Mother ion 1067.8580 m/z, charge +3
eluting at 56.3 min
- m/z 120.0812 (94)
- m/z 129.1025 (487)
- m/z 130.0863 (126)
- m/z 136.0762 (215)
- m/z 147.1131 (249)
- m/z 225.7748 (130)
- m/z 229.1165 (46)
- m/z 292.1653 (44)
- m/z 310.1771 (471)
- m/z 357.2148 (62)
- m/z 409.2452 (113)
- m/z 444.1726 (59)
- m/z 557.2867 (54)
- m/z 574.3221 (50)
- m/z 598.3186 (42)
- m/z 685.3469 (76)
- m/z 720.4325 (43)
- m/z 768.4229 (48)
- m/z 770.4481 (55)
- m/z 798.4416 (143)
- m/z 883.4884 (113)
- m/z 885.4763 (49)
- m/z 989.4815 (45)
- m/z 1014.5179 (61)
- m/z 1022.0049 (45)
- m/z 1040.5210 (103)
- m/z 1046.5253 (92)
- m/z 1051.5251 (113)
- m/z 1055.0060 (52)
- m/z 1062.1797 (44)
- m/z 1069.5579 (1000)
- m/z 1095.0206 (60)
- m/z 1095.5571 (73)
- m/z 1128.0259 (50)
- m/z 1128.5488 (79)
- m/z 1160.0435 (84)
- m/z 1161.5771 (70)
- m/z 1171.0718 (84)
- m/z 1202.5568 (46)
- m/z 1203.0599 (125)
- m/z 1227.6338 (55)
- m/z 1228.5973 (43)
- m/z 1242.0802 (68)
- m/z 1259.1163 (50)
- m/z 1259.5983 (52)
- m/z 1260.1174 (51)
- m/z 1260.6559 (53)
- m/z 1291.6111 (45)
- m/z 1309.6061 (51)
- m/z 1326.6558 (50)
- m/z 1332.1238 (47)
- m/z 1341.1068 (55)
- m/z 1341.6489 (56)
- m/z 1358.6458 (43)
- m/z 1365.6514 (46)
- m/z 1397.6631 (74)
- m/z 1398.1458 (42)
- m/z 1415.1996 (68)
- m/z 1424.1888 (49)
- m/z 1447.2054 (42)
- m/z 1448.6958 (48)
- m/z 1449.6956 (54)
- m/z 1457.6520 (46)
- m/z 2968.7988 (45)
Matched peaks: 147.1131: y1+, 310.1771: y2+, 409.2452: y3+, 720.4325: y6+, 883.4884: y7+, 1095.5571: y9+, 1202.5568: y19++, 1259.1163: y20++, 1358.6458: y22++, 357.2148: b3+, 557.2867: b5+, 685.3469: b6+, 798.4416: b7+, 885.4763: b8+, 1014.5179: b9+, 1161.5771: b10+, 1260.6559: b11+, 1160.0435: b19++, 129.1025: y1-H2O+, 130.0863: y1-NH3+, 292.1653: y2-H2O+, 1326.6558: y22-CH4SO++, 1332.1238: b22-NH3++, 770.4481: a7+, 1046.5253: precursor-CH4SO+++, 1062.1797: precursor-NH3+++, 444.1726: int(DEAQ), 574.3221: int(PTLVY), 120.0812: F immonium, 136.0762: Y immonium, 1203.0599: y19++ isotope
Plausible peptides:
- KLDEAQISEFVENNM[+15.9949]WRPDYPTLVYK (very strong)
Molecular formula: C145H217N35O45S | Mass error: +1.0 ppm | Explained intensity: 54% | Backbone bonds with an ion: 15 of 25 | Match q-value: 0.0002 | Residues whose order the peaks leave open: K1-D3, E12-R17, P18-D19, P21-L23

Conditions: The protease here was trypsin. Frag. method: HCD.